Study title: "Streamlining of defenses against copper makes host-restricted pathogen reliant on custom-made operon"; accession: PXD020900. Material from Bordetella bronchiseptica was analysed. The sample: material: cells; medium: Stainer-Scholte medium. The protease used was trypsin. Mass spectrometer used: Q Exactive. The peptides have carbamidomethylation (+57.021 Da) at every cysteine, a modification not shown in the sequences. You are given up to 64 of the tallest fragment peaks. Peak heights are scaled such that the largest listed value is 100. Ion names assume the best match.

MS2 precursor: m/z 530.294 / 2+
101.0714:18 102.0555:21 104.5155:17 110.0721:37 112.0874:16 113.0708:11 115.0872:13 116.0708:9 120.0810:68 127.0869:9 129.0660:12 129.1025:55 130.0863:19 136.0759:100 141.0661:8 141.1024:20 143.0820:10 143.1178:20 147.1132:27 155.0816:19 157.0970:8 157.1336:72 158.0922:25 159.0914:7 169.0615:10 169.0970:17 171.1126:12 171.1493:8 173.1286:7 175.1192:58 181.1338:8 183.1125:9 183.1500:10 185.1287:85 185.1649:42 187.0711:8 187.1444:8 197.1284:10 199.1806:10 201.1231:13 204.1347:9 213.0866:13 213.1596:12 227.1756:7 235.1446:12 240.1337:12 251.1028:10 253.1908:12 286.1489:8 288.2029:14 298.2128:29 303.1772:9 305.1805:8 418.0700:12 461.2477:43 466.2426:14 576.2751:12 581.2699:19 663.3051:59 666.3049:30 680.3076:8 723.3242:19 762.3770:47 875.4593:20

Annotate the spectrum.
y1 +R (175.1192); y5 (461.2477); y6 +D (576.2751); y7 +S (663.3051); y8 +V (762.3770); y9 +L (875.4593); b2 +AL (185.1287); b3 +L (298.2128); y1-NH3 (158.0922); a2 (157.1336); immonium R-NH3 (112.0874)

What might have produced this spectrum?
ALLVSDAAGSR (0.99)

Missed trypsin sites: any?
Count: 0.